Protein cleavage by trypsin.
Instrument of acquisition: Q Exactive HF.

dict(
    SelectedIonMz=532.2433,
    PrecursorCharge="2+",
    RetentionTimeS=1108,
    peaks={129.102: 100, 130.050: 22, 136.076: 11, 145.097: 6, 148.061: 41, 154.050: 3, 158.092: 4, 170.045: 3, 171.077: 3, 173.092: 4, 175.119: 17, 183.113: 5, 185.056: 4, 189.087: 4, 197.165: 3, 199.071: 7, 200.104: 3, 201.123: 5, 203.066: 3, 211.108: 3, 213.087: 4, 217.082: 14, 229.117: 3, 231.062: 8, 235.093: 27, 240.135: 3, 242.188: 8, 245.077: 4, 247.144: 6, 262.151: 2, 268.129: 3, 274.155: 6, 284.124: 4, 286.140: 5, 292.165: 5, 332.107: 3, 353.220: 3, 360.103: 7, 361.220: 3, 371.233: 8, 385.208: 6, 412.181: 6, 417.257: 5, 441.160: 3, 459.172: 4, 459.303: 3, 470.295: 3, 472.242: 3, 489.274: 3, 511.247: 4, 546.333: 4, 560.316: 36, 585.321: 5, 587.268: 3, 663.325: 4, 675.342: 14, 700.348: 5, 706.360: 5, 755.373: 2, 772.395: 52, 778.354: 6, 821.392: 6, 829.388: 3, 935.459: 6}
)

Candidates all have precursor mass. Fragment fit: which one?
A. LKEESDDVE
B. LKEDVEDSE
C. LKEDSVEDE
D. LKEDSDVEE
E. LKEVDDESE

LKEVDDESE, option E. Matched b and y fragment ions: 3 for A, 6 for B, 3 for C, 3 for D and 8 for E.

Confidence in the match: 0.99
Peak labels:
y1: 148.061
y2: 235.093
b2: 242.188
b3: 371.233
b4: 470.295
b5: 585.321
b6: 700.348
b7: 829.388
y1-H2O: 130.050
y2-H2O: 217.082
b3-H2O: 353.220
internal DES: 332.107
internal DDE: 360.103
internal EVDD: 459.172
internal KEVD: 472.242